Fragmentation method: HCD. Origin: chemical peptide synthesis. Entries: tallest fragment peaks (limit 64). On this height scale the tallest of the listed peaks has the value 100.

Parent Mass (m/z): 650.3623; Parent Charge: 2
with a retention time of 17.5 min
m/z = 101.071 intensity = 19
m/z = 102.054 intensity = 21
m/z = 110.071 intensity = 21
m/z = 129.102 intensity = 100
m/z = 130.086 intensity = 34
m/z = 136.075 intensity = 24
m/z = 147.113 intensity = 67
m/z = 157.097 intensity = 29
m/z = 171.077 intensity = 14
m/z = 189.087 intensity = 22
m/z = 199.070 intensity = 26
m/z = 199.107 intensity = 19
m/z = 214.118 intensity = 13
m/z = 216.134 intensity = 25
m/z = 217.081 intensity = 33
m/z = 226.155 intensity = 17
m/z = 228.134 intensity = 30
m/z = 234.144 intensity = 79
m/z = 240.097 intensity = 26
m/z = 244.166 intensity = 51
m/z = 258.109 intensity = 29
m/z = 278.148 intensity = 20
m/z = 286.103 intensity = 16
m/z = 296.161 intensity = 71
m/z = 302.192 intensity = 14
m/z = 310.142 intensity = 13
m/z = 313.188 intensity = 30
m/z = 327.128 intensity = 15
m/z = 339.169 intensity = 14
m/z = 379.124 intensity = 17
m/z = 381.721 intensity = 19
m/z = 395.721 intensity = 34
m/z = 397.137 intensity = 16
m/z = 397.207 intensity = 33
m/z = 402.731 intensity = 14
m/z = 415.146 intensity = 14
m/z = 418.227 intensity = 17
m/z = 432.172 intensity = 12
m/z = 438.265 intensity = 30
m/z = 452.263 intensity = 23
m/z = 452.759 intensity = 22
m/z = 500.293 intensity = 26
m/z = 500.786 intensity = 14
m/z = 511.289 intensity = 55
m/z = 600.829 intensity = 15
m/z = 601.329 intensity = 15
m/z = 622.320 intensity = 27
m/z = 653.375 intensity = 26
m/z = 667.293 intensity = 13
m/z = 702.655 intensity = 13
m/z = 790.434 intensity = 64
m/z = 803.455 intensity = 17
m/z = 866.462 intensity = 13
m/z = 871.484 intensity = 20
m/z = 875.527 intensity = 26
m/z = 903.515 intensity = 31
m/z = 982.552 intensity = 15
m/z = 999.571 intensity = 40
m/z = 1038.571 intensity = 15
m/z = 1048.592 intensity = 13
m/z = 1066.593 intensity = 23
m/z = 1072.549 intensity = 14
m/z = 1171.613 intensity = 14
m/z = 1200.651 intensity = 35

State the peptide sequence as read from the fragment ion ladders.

Precursor neutral mass is 1298.710 Da (m/z 650.3623, charge state 2+).

The y-ion series, read from the C-terminus, with a start of 19.018 (water plus a proton):
y1 147.113: +128.095 = K
y2 234.144: +87.031 = S
y3 397.207: +163.063 = Y
y? 803.455: +406.248 = an open gap
y? 999.571: +196.116 = a gap, perhaps P + V
y? 1200.651: +201.080 = a gap, perhaps N + S
End of the y ladder to MH+: 99.07 = V

b ions: N-terminus first, starting mass one proton (1.007):
b? 157.097: +156.090 = a gap, perhaps R, or G + V
b? 214.118: +57.021 = G
b? 653.375: +439.257 = an open gap
b? 790.434: +137.059 = H
b? 903.515: +113.081 = L/I
b? 1066.593: +163.078 = Y
Between the last b ion and the whole peptide (MH+ - H2O): 215.11 = a gap, perhaps K + S

The complement of y 1200.651 lies 57.02 from b 157.097: G
The complement of y 999.571 lies 87.04 from b 214.118: S
The complement of y 803.455 lies 156.11 from b 653.375: R

Together the steps give VGGS{196.116}RHLYSK, with each open stretch written as its mass. L stands for leucine or isoleucine, which have the same mass.

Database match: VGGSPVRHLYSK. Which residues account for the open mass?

PV weighs 196.121, for the gap of 196.116.
The whole peptide comes to 1298.710 Da, against 1298.710 measured.

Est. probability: 0.99
Identified fragments:
| m/z | ion |
|---|---|
| 147.11 | y1 +K |
| 234.14 | y2 +S |
| 397.21 | y3 +Y |
| 803.46 | y6 +RHL |
| 999.57 | y8 +PV |
| 500.29 | y8++ |
| 1200.65 | y11 +GGS |
| 600.83 | y11++ |
| 157.10 | b2 +VG |
| 214.12 | b3 +G |
| 653.38 | b7 |
| 790.43 | b8 +H |
| 395.72 | b8++ |
| 903.52 | b9 +L |
| 452.26 | b9++ |
| 1066.59 | b10 +Y |
| 130.09 | y1-NH3 |
| 216.13 | y2-H2O |
| 982.55 | y8-NH3 |
| 129.10 | a2 |
| 875.53 | a9 |
| 110.07 | immonium H |
| 136.08 | immonium Y |
| 601.33 | y11++ isotope |